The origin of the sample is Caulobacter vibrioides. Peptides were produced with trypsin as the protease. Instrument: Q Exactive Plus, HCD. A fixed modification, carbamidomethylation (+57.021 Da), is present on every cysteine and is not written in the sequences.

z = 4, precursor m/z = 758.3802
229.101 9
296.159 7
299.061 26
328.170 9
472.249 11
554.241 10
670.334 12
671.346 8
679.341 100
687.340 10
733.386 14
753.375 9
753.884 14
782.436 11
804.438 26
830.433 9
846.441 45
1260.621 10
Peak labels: 733.386 y6; 804.438 y7 +A; 1260.621 y11; 679.341 y12 2+ +P; 846.441 b8; 472.249 b9 2+ +P; 753.375 b14 2+; 670.334 y12-H2O 2+; 782.436 b8-CH4SO; 753.884 p-H2O 4+; 229.101 PM internal; 296.159 PPT internal; 328.170 PMV internal
Hits: {"KGM(ox)DTLALPMVANFPAPPTEEASTAIWR": "probable"}
PTMs: oxidation on M3
Chemical formula: C135H212N34O41S2
Calculated mass: 3029.4991 Da
Mass error: -2.4 ppm
Share of listed intensity explained: 82%
Backbone bonds with an ion: 7 of 27
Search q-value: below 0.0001
Organism: Caulobacter vibrioides
Precursor neutral mass: 3029.492 Da
Stretches of unproven order: K1-L8, M10-F14, P15-A16, P18-E21, S23-R28